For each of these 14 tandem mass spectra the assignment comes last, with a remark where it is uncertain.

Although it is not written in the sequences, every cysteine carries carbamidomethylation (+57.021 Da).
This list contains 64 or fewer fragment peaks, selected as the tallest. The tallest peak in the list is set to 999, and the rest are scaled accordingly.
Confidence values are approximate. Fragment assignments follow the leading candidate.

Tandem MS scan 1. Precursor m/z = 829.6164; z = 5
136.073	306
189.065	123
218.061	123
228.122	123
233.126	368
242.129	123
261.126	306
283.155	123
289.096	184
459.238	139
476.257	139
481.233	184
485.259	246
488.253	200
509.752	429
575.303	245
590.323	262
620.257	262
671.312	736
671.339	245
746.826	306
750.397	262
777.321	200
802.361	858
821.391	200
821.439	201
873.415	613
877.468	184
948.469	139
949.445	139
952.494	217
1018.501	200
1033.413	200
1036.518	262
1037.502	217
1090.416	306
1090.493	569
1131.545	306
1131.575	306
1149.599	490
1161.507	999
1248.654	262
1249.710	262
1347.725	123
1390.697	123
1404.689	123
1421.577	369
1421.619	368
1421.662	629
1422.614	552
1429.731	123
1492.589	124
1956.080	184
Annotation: 485.259 (y3) | 671.312 (y5) | 802.361 (y6) | 873.415 (y7) | 1033.413 (y8) | 1161.507 (y10) | 1421.577 (y12) | 746.826 (y13(2+)) | 750.397 (b7) | 1036.518 (b10) | 1149.599 (b11) | 575.303 (b11(2+)) | 1248.654 (b12) | 1347.725 (b13) | 459.238 (b9-H2O(2+)) | 1018.501 (b10-H2O) | 509.752 (b10-H2O(2+)) | 1131.575 (b11-H2O) | 289.096 (int. AGC) | 476.257 (int. ALQY) | 620.257 (int. PYAGCA) | 136.073 (Imm-Y)
Candidates, best first:
1) LEEHGALANTIVVVATASESAALQYLAPYAGCAMGEYFR, very likely, 90%
Explained intensity: 52%
Measured neutral mass: 4143.046 Da

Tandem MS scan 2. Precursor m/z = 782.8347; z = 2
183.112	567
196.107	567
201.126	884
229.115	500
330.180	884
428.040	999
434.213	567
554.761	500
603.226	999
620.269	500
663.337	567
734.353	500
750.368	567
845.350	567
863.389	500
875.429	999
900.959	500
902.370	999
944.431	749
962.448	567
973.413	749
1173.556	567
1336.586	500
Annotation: 603.226 (y5) | 902.370 (y8) | 973.413 (y9) | 229.115 (b2) | 863.389 (b8) | 962.448 (b9) | 434.213 (y4-H3PO4) | 875.429 (y9-H3PO4) | 944.431 (b9-H2O) | 201.126 (a2)
Candidates, best first:
1) VETDFAAEVAAM[+15.9949]S[+79.9663]K, very likely, 90%
Explained intensity: 49%
Measured neutral mass: 1563.655 Da

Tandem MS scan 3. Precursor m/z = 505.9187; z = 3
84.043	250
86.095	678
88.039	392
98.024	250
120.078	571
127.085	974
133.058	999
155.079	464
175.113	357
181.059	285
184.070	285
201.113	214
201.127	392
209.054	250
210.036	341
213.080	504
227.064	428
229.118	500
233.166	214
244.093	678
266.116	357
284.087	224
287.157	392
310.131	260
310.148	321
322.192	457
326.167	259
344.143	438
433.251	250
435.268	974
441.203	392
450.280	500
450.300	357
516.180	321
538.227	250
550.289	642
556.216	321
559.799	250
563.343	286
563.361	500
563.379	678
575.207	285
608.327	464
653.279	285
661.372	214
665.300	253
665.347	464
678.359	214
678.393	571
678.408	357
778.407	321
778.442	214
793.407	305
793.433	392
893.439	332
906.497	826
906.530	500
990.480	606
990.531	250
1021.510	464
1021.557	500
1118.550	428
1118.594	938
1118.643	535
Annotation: 450.280 (y3) | 563.361 (y4) | 678.393 (y5) | 793.433 (y6) | 906.497 (y7) | 1118.594 (y9) | 559.799 (y9(2+)) | 608.327 (y10(2+)) | 244.093 (b2) | 433.251 (y3-NH3) | 661.372 (y5-NH3) | 227.064 (b2-NH3) | 284.087 (b3-NH3) | 88.039 (a1) | 344.143 (int. DLD) | 653.279 (int. PPDLDD) | 84.043 (Imm-Q-NH3) | 86.095 (Imm-L/I) | 120.078 (Imm-F)
Candidates, best first:
1) DQGPPDLDDIFRK, near certain, 99%
Explained intensity: 33%
Measured neutral mass: 1514.734 Da

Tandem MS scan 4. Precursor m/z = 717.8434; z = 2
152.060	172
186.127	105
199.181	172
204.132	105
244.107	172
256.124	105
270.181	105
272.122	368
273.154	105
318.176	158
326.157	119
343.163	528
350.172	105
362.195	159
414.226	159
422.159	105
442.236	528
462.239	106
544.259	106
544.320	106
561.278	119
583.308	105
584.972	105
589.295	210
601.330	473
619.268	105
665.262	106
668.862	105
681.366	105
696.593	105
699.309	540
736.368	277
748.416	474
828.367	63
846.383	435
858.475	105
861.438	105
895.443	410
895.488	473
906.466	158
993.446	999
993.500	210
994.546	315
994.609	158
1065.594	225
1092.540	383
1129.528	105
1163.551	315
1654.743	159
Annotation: 204.132 (y2) | 699.309 (y7) | 846.383 (y8) | 993.446 (y9) | 1163.551 (y11) | 272.122 (b3) | 343.163 (b4) | 442.236 (b5) | 589.295 (b6) | 736.368 (b7) | 906.466 (b9) | 993.500 (b10) | 601.330 (y7-H3PO4) | 828.367 (y8-H2O) | 994.546 (y10-H3PO4) | 1065.594 (y11-H3PO4) | 270.181 (int. VAV)
Candidates, best first:
1) GDVAVFFGLSGT[+79.9663]GK, toss-up, 60%
2) GDVAVFFGLS[+79.9663]GTGK, long shot, 35%
Too few site-determining ions to place the modification firmly.
Measured neutral mass: 1433.672 Da

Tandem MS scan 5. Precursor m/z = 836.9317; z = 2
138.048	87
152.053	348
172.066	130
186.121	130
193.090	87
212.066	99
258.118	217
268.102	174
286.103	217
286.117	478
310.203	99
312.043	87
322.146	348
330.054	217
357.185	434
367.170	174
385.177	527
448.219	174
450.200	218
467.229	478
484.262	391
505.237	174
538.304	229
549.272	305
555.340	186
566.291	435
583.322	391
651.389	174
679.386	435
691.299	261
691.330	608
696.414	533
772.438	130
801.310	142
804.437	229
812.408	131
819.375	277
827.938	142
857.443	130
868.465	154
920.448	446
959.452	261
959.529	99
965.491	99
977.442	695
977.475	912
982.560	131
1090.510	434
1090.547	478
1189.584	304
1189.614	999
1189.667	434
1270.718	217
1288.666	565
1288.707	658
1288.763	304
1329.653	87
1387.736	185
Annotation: 505.237 (y5) | 691.299 (y6) | 819.375 (y7) | 977.442 (y9) | 1090.510 (y10) | 1189.584 (y11) | 1288.666 (y12) | 1387.736 (y13) | 286.117 (b3) | 385.177 (b4) | 484.262 (b5) | 583.322 (b6) | 696.414 (b7) | 982.560 (b10) | 268.102 (b3-H2O) | 367.170 (b4-H2O) | 467.229 (b5-NH3) | 566.291 (b6-NH3) | 679.386 (b7-NH3) | 965.491 (b10-NH3) | 258.118 (a3)
Candidates, best first:
1) GNNVVVLGTQWGDEGK, very likely, 90%
Explained intensity: 42%
Measured neutral mass: 1671.849 Da

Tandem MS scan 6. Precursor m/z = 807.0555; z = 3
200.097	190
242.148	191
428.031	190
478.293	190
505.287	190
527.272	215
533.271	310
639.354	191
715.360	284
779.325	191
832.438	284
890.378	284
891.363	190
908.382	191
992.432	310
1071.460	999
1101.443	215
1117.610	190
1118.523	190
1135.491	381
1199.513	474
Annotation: 779.325 (y6) | 908.382 (y7) | 1071.460 (y8) | 1199.513 (y9) | 533.271 (b5) | 890.378 (y7-H2O) | 891.363 (y7-NH3)
Candidates, best first:
1) YAAQVSIVTSSLQYENDDLM[+15.9949]R, likely, 80%
2) FAAKVSIDTSSLQYENDDLM[+15.9949]R, long shot, 5%
Different peptides fit this precursor.
Measured neutral mass: 2418.145 Da

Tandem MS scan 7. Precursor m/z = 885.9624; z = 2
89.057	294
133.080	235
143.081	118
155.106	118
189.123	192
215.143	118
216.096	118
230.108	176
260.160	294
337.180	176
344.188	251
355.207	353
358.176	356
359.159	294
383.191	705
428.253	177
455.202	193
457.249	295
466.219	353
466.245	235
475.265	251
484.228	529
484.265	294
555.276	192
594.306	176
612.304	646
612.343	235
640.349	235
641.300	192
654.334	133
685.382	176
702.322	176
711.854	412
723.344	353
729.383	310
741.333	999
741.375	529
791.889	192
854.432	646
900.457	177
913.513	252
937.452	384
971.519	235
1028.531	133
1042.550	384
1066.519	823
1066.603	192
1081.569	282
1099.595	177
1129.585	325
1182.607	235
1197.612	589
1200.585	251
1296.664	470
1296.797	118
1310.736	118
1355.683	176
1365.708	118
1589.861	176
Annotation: 189.123 (y2) | 260.160 (y3) | 383.191 (b4) | 612.304 (b6) | 741.333 (b7) | 854.432 (b8) | 1197.612 (b11) | 1296.664 (b12) | 457.249 (y6-H2O) | 723.344 (b7-H2O) | 937.452 (b9-H2O) | 1066.519 (b10-H2O) | 1365.708 (b13-H2O) | 216.096 (int. SGA)
Candidates, best first:
1) [-17.0265]-QASITQELTEIVSGAAAV, very likely, 90%
Explained intensity: 38%
Measured neutral mass: 1769.910 Da

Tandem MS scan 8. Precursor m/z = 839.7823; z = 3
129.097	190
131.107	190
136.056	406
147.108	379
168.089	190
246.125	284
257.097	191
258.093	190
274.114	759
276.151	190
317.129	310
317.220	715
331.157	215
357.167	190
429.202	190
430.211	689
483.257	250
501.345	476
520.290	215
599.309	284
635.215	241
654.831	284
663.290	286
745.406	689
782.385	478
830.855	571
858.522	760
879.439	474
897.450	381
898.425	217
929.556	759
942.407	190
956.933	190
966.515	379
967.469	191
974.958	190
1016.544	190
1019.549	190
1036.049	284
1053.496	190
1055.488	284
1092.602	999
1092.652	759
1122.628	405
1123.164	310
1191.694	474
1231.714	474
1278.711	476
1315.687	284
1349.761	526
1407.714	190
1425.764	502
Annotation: 317.220 (y3) | 501.345 (y5) | 745.406 (y7) | 929.556 (y9) | 1092.602 (y10) | 1191.694 (y11) | 1278.711 (y12) | 1349.761 (y13) | 430.211 (b4) | 1055.488 (b10) | 1036.049 (y20-NH3(2+)) | 654.831 (b13-H2O(2+)) | 1407.714 (b14-H2O) | 246.125 (a2) | 317.129 (int. CGV) | 429.202 (int. AIED)
Candidates, best first:
1) ICGVCTGVHALASVYAIEDAIGIK, very likely, 90%
Explained intensity: 39%
Measured neutral mass: 2516.325 Da

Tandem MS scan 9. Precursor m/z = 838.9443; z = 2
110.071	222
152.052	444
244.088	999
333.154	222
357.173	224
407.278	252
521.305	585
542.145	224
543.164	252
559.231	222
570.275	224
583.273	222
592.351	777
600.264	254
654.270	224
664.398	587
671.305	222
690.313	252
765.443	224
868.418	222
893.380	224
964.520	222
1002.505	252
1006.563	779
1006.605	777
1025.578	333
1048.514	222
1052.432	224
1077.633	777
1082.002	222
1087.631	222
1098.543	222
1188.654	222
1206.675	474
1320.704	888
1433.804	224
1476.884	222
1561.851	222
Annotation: 521.305 (y4) | 592.351 (y5) | 1006.563 (y9) | 1320.704 (y12) | 244.088 (b2) | 357.173 (b3) | 600.264 (b5) | 671.305 (b6) | 654.270 (b6-NH3)
Candidates, best first:
1) NELNEAAETLANFLK, very likely, 90%
Explained intensity: 36%
Measured neutral mass: 1675.874 Da

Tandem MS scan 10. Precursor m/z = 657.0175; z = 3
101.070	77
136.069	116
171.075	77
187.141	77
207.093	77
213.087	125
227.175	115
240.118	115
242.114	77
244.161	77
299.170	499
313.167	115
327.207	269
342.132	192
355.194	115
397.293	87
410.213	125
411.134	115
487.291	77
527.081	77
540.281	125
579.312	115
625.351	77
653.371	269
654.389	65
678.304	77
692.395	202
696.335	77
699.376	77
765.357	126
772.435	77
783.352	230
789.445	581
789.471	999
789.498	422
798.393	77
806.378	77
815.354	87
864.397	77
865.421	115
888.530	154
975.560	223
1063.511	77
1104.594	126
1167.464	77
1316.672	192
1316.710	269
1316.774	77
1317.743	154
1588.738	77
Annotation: 692.395 (y5) | 789.471 (y6) | 888.530 (y7) | 975.560 (y8) | 1104.594 (y9) | 1316.672 (y11) | 299.170 (b3) | 540.281 (b6) | 653.371 (b7) | 772.435 (y6-NH3) | 1063.511 (b11-H2O) | 242.114 (int. PSG) | 487.291 (int. PLYL) | 101.070 (Imm-Q)
Candidates, best first:
1) NAIPSGIPDESVPLYLQR, very likely, 90%
Explained intensity: 40%
Measured neutral mass: 1968.031 Da

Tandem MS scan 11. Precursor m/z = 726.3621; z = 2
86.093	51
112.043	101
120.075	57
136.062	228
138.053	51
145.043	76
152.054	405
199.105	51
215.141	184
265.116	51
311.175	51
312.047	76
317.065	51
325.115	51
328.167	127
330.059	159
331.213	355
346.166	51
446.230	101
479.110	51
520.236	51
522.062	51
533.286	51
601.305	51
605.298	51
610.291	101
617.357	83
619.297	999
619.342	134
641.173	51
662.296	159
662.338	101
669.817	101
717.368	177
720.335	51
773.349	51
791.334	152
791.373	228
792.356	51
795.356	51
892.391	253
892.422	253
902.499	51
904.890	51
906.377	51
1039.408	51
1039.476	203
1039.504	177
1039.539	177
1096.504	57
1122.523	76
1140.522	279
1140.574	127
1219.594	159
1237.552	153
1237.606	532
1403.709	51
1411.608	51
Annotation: 331.213 (y3) | 446.230 (y4) | 892.391 (y8) | 1039.476 (y9) | 520.236 (y9(2+)) | 1140.522 (y10) | 1237.552 (y11) | 619.297 (y11(2+)) | 669.817 (y12(2+)) | 215.141 (b2) | 773.349 (y7-H2O) | 1122.523 (y10-H2O) | 610.291 (y11-H2O(2+))
Candidates, best first:
1) ITPTFTEESDGVR, near certain, 99%
Explained intensity: 37%
Measured neutral mass: 1450.710 Da

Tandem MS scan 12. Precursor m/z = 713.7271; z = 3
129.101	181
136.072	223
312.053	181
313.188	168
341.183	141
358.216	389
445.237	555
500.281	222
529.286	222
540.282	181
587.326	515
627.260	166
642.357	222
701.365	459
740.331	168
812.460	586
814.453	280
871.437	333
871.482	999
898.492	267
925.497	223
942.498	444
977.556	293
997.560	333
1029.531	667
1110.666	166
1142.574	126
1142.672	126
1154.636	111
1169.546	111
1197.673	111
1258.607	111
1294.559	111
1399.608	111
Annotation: 358.216 (y3) | 445.237 (y4) | 587.326 (y6) | 701.365 (y7) | 814.453 (y8) | 871.482 (y9) | 942.498 (y10) | 1029.531 (y11) | 977.556 (y20(2+)) | 898.492 (b9) | 997.560 (b10) | 1110.666 (b11) | 1197.673 (b12) | 812.460 (b17(2+)) | 341.183 (y3-NH3) | 925.497 (y10-NH3)
Candidates, best first:
1) GQPSKPFVGVLSAGINAASPNK, very likely, 90%
Explained intensity: 68%
Measured neutral mass: 2138.159 Da

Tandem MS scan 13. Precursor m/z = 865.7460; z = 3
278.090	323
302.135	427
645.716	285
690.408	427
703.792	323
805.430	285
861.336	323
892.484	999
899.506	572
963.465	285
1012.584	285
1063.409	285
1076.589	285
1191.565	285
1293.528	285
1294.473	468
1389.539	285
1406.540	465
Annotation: 690.408 (y6) | 805.430 (y7) | 1076.589 (y10) | 861.336 (b8) | 1063.409 (b10) | 1406.540 (b13) | 1012.584 (y10-CH4SO) | 1389.539 (b13-NH3) | 302.135 (int. SDV)
Candidates, best first:
1) AEAVCSQDAMDDIILASDVVM[+15.9949]VAR, very likely, 90%
Explained intensity: 44%
Measured neutral mass: 2594.216 Da

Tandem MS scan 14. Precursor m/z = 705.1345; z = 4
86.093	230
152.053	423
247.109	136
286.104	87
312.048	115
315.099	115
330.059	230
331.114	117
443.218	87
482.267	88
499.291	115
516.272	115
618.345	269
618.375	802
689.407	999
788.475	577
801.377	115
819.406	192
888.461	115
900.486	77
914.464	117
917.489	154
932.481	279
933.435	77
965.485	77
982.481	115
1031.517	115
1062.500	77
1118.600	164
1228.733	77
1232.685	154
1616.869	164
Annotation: 618.375 (y6) | 689.407 (y7) | 788.475 (y8) | 1118.600 (y11) | 1616.869 (y16) | 819.406 (b8) | 932.481 (b9) | 900.486 (y9-NH3) | 801.377 (b8-H2O) | 914.464 (b9-H2O) | 443.218 (int. EALE)
Candidates, best first:
1) VGEALEYGIVGINTGIISNEVAPFGGIK, toss-up, 60%
Measured neutral mass: 2816.509 Da

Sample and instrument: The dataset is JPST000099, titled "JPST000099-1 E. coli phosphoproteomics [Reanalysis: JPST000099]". Taxonomy: Escherichia coli. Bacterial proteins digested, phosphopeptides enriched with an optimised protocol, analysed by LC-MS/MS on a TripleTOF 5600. Protease for the digest: trypsin. Recorded on TripleTOF 5600.